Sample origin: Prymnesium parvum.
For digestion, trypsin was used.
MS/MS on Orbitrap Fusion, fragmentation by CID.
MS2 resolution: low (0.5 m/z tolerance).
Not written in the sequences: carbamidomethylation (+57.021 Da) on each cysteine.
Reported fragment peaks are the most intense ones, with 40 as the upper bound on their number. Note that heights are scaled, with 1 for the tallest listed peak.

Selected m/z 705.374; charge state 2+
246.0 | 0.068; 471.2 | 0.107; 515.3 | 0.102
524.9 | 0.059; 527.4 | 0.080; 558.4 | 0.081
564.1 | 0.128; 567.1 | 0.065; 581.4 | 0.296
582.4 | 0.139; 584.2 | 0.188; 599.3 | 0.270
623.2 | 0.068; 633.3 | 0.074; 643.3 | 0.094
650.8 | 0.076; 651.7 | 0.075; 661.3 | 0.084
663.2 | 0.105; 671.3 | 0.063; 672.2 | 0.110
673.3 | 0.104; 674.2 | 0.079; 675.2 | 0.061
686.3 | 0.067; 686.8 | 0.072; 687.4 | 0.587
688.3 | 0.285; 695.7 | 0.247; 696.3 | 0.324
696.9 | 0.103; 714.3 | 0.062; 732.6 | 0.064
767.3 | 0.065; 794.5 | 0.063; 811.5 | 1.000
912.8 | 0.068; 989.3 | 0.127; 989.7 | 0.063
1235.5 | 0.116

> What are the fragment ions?
b4 (471.2), y4 (515.3), y9 2+ (527.4), b5-H2O (581.4), b5 (599.3), y5 (643.3), y6 (714.3), b7 (767.3), y7-NH3 (794.5), y7 (811.5), b11 (1235.5)

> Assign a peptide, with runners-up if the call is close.
EINNQPAQQVLR, confident